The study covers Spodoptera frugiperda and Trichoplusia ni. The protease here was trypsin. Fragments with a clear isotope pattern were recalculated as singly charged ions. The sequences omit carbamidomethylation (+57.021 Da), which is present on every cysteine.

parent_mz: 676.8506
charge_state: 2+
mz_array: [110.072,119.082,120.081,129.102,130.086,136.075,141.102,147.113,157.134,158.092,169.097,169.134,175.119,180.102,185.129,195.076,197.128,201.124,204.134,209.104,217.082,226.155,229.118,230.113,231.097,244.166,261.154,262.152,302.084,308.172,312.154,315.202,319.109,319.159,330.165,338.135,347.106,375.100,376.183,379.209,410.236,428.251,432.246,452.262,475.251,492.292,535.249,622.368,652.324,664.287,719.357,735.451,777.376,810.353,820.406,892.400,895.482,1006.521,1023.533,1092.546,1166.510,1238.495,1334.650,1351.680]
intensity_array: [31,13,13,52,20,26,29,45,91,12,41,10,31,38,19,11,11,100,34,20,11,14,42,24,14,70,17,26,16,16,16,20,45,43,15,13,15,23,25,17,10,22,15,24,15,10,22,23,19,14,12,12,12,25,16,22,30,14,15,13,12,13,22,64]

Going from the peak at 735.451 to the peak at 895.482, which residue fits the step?
The peaks are 160.031 apart, matching cysteine (C) with carbamidomethylation with residue mass 160.031.

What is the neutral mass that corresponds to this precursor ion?
It comes to 1351.687 Da, via (m/z − 1.00728) × 2.

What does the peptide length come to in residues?
The peptide has 12 residues.

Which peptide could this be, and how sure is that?
DLTQCIAVHAPK
Confidence: 99%

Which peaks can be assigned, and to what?
147.113 is y1 +K, 244.166 is y2 +P, 315.202 is y3 +A, 452.262 is y4 +H, 622.368 is y6 +AV, 735.451 is y7 +I, 895.482 is y8 +C, 1023.533 is y9 +Q, 229.118 is b2 +DL, 330.165 is b3 +T, 129.102 is y1-H2O, 130.086 is y1-NH3, 226.155 is y2-H2O, 1006.521 is y9-NH3, 312.154 is b3-H2O, 201.124 is a2, 308.172 is AVH internal, 379.209 is AVHA internal, 110.072 is immonium H

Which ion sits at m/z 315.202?
m/z 315.202 is y3: the last 3 residues (APK), charge 1+.